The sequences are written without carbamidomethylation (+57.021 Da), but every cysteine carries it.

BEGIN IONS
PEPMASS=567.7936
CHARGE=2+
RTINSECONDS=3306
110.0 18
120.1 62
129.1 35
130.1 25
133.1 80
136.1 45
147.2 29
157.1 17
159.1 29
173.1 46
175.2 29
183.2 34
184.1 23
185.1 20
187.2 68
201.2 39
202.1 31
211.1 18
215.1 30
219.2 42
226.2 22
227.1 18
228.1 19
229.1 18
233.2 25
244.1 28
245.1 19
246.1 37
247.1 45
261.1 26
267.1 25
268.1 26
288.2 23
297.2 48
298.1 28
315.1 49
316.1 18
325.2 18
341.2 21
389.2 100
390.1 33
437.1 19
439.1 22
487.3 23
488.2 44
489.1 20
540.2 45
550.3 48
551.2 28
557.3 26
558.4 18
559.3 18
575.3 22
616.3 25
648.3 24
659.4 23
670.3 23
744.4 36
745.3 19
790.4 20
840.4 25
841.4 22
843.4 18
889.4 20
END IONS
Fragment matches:
y1 +Q	147.2
y2 +V	246.1
y6	616.3
b9	889.4
y1-H2O	129.1
y2-H2O	228.1
Peptide matches:
1) KM[+15.9949]GADLLGSVQ: low
2) GTSQLAEGATAK selected as M+1: very low
Measured neutral mass: 1133.573 Da

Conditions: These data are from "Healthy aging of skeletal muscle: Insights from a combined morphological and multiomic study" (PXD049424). Sample from Homo sapiens. Protein cleavage by trypsin. Mass spectrometer Orbitrap Fusion Lumos, fragmentation HCD. Fragment m/z values are accurate only to about 0.5.